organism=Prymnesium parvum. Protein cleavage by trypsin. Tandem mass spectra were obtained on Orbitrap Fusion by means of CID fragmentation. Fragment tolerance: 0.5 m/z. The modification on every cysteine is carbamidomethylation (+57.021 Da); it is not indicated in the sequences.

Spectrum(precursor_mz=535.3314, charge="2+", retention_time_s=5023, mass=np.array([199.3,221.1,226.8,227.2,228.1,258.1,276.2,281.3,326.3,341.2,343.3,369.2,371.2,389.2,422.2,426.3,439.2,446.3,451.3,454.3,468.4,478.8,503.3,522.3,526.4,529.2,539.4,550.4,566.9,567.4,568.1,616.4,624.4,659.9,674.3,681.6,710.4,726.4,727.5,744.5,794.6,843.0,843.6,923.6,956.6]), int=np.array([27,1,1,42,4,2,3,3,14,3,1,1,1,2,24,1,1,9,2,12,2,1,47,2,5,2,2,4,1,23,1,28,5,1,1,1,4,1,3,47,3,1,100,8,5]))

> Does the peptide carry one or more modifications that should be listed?
No, none to report.

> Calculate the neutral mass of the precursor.
M = (m/z − 1.00728) × 2 = 1068.648 Da.

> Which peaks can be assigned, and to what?
y2+ (276.2); y3+ (389.2); y4+ (446.3); y5+ (503.3); y6+ (616.4); y7+ (744.5); y8+ (843.6); y8++ (422.2); y9+ (956.6); b2+ (227.2); b3+ (326.3); b4+ (454.3); b5+ (567.4); b6+ (624.4); b8+ (794.6); b9+ (923.6); y7-NH3+ (727.5); b5-NH3+ (550.4); a2+ (199.3); p-H2O++ (526.4)

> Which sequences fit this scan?
LLVQLGGLEK
P(correct): 0.99

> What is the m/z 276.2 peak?
The ion observed at m/z 276.2 is y2+. It represents the last 2 residues (EK), charge 1+.

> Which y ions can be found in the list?
y2, y3, y4, y5, y6, y7, y8 and y9.

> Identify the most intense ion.
For m/z 843.6, the assignment is y8+: the last 8 residues (VQLGGLEK), charge 1+.